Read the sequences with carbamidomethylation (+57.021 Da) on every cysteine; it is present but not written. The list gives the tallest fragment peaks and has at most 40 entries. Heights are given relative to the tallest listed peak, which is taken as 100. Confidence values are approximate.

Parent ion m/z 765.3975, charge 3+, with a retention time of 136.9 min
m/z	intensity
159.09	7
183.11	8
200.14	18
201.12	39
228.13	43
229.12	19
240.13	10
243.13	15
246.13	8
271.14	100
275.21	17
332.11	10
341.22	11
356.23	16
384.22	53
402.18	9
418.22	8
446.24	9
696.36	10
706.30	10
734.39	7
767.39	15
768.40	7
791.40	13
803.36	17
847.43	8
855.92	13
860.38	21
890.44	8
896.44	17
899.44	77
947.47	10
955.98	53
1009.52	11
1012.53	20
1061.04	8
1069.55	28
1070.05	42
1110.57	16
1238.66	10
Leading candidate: (carb)-INLLSEDLDKTLEAYEEKK [very likely]
Modified residues: carbamylation on the N-terminus
Chemical formula: C100H164N24O37
Calculated monoisotopic mass: 2293.1689 Da
Intensity explained: 85%
Bonds covered: 13 of 18
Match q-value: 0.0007
From protein: Tropomyosin (NEMVEDRAFT_v1g109978, A7S9G3)
Position in protein: 50-68
Organism: Nematostella vectensis
Residues the ladder does not order: D7-D9, Y15-E17
Peak identities:
159.09	7	unassigned
183.11	8	int. LS-H2O
200.14	18	int. NL-CO
201.12	39	int. LS
228.13	43	int. NL
229.12	19	int. DL
240.13	10	unassigned
243.13	15	int. LE
246.13	8	unassigned
271.14	100	b2
275.21	17	y2
332.11	10	int. SED
341.22	11	int. NLL
356.23	16	a3
384.22	53	b3
402.18	9	unassigned
418.22	8	unassigned
446.24	9	unassigned
696.36	10	y5
706.30	10	unassigned
734.39	7	unassigned
767.39	15	y6
768.40	7	unassigned
791.40	13	y13++
803.36	17	unassigned
847.43	8	unassigned
855.92	13	y14++
860.38	21	unassigned
890.44	8	y15-H2O++
896.44	17	y7
899.44	77	y15++
947.47	10	y16-NH3++
955.98	53	y16++
1009.52	11	y8
1012.53	20	y17++
1061.04	8	y18-NH3++
1069.55	28	y18++
1070.05	42	y18++ isotope
1110.57	16	y9
1238.66	10	y10

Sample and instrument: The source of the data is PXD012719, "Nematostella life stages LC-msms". The sample was taken from Nematostella vectensis. Digestion of the proteins employed trypsin. Fragmentation by HCD; spectra measured on Q Exactive.